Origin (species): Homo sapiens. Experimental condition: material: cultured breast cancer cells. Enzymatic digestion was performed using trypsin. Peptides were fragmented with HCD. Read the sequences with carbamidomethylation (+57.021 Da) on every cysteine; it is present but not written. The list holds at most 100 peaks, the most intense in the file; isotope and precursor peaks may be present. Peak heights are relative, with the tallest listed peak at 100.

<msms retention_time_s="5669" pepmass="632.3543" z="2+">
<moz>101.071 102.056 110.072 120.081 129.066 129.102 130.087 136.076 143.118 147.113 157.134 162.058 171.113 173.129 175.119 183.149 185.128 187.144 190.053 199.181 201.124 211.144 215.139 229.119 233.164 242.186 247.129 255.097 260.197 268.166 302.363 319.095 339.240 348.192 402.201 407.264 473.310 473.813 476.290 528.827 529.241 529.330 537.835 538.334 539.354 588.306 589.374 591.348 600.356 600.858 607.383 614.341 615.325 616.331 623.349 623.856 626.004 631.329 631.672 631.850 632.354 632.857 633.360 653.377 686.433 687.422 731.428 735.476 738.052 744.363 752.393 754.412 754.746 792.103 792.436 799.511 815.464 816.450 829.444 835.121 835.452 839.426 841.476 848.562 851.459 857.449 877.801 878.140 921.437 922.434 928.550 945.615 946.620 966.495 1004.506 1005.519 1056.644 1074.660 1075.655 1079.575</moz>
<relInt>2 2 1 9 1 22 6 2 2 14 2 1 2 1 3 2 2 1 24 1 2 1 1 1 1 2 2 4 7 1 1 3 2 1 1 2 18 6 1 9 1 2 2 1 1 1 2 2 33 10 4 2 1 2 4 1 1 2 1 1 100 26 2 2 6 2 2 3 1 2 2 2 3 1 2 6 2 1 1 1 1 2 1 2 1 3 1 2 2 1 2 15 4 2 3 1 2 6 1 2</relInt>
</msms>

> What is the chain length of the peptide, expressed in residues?
Residue count: 10.

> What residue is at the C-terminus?
K (lysine).

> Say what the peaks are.
| m/z | ion |
|---|---|
| 147.113 | y1 +K |
| 260.197 | y2 +L |
| 407.264 | y3 +F |
| 607.383 | y5 +SL |
| 735.476 | y6 +K |
| 848.562 | y7 +L |
| 945.615 | y8 +P |
| 473.310 | y8++ |
| 1074.660 | y9 +E |
| 537.835 | y9++ |
| 190.053 | b1 +[Acetyl]-M[Oxidation] |
| 319.095 | b2 +E |
| 529.241 | b4 +PL |
| 744.363 | b6 +KS |
| 857.449 | b7 +L |
| 1004.506 | b8 +F |
| 129.102 | y1-H2O |
| 130.087 | y1-NH3 |
| 242.186 | y2-H2O |
| 589.374 | y5-H2O |
| 1056.644 | y9-H2O |
| 528.827 | y9-H2O++ |
| 255.097 | b2-CH4SO |
| 839.426 | b7-H2O |
| 162.058 | a1 |
| 600.356 | precursor-CH4SO++ |
| 623.349 | precursor-H2O++ |
| 632.354 | precursor++ |
| 173.129 | SL-CO internal |
| 183.149 | PL-CO internal |
| 201.124 | SL internal |
| 211.144 | PL internal |
| 339.240 | PLK internal |
| 348.192 | SLF internal |
| 476.290 | KSLF internal |
| 539.354 | PLKSL internal |
| 102.056 | immonium E |
| 120.081 | immonium F |
| 473.813 | y8++ 13C |
| 529.330 | y9-H2O++ 13C |
| 538.334 | y9++ 13C |
| 600.858 | precursor-CH4SO++ 13C |
| 623.856 | precursor-H2O++ 13C |
| 632.857 | precursor++ 13C |
| 633.360 | precursor++ 13C2 |
| 946.620 | y8 13C |
| 1075.655 | y9 13C |

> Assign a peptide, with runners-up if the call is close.
[Acetyl]-M[Oxidation]EPLKSLFLK - 99%

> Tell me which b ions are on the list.
b1, b2, b4, b6, b7 and b8.

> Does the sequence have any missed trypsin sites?
n = 1; after K5.

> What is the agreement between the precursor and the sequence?
Calculated m/z 632.3545 implies an error of -0.3 ppm.